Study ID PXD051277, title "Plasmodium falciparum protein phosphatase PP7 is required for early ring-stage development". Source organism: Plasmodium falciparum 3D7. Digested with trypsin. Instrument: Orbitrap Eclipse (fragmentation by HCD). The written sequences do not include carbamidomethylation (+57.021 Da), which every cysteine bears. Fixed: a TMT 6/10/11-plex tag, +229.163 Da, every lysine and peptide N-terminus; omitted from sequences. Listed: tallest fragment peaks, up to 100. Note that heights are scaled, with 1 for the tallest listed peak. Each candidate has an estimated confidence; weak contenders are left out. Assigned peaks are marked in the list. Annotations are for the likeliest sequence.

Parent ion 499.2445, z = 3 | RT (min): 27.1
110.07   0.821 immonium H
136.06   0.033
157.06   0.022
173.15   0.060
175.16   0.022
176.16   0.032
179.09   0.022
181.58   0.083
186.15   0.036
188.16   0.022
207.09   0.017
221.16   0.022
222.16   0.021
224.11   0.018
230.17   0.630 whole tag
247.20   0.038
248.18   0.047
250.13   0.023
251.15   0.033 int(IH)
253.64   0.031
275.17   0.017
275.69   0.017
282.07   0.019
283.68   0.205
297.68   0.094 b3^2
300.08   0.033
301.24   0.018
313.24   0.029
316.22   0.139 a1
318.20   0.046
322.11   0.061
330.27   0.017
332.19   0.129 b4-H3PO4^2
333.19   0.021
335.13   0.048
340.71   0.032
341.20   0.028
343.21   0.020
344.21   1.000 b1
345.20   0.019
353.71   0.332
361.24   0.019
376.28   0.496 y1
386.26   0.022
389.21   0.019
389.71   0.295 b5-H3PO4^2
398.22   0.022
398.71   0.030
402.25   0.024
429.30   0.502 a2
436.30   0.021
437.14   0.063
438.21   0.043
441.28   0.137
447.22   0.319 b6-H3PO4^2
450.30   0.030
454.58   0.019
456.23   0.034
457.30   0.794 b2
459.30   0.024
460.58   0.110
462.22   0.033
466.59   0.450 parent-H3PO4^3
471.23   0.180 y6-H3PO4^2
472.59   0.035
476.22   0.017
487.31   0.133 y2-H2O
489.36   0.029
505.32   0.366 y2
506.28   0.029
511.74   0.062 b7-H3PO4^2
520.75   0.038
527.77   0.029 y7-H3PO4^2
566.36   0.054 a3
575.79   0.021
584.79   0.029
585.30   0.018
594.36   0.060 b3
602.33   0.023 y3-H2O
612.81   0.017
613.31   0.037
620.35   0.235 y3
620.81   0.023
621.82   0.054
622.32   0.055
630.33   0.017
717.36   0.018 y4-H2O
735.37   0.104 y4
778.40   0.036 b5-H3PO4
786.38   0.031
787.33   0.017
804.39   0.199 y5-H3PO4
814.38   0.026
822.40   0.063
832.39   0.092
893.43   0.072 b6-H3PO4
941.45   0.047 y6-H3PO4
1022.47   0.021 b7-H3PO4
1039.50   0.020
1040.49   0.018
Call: NIHS[+79.9663]DDEK
Certainty: 0.99
Elemental formula: C54[13C]8H101N14[15N]2O24P
Mass error: -0.3 ppm
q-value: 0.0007
From protein: DNA polymerase (PF3D7_0411900, Q9U0H1)
Position in protein: 1168-1175
Stretches of unproven order: none